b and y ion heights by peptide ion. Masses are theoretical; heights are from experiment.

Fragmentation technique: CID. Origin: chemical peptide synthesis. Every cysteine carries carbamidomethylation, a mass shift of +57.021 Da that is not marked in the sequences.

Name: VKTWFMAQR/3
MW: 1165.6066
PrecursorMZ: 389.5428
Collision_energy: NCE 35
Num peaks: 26
152.092 4 y2²⁺
165.113 6 b3²⁺
175.119 191 y1
187.611 80 y3²⁺
228.171 39 b2
253.131 245 y4²⁺
258.152 40 b4²⁺
303.178 179 y2
326.665 128 y5²⁺
329.218 13 b3
331.687 410 b5²⁺
374.215 999 y3
397.207 45 b6²⁺
419.705 10 y6²⁺
432.725 87 b7²⁺
470.229 125 y7²⁺
496.755 14 b8²⁺
505.255 468 y4
515.298 52 b4
534.276 240 y8²⁺
652.324 31 y5
662.366 176 b5
793.407 33 b6
838.403 2 y6
864.444 4 b7
939.451 1 y7

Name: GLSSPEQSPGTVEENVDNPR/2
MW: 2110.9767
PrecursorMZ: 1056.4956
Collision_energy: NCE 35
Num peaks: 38
345.177 1 b4
386.215 96 y3
442.230 36 b5
501.242 73 y4
571.272 18 b6
600.310 53 y5
615.291 1 y11²⁺
699.331 45 b7
707.334 3 y13²⁺
714.353 126 y6
771.363 14 y14²⁺
786.363 138 b8
843.396 118 y7
883.416 21 b9
884.411 497 y16²⁺
927.927 205 y17²⁺
940.437 12 b10
971.443 73 y18²⁺
972.438 307 y8
1041.485 38 b11
1071.506 103 y9
1140.553 77 b12
1172.554 45 y10
1229.576 59 y11
1269.596 49 b13
1326.628 999 y12
1398.638 42 b14
1413.661 363 y13
1512.681 16 b15
1541.719 49 y14
1611.750 35 b16
1670.762 18 y15
1726.777 77 b17
1767.814 48 y16
1840.820 71 b18
1854.846 3 y17
1937.872 4 b19
1941.878 2 y18

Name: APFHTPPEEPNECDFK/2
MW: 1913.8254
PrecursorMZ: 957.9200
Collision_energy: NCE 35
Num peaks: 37
294.181 72 y2
316.166 6 b3
409.208 22 y3
439.214 13 b8²⁺
453.224 103 b4
519.714 20 y8²⁺
552.261 10 b10²⁺
554.272 292 b5
569.239 30 y4
584.235 3 y9²⁺
651.325 11 b6
681.288 136 y11²⁺
698.281 60 y5
731.811 34 y12²⁺
753.820 7 b13²⁺
800.341 265 y13²⁺
811.333 49 b14²⁺
812.324 62 y6
873.875 22 y14²⁺
877.420 53 b8
884.867 35 b15²⁺
909.377 220 y7
922.401 74 y15²⁺
1006.463 112 b9
1038.420 71 y8
1103.516 1 b10
1167.462 42 y9
1217.559 17 b11
1264.515 58 y10
1346.601 55 b12
1361.568 999 y11
1462.615 131 y12
1506.632 10 b13
1599.674 10 y13
1621.659 76 b14
1746.743 7 y14
1768.727 3 b15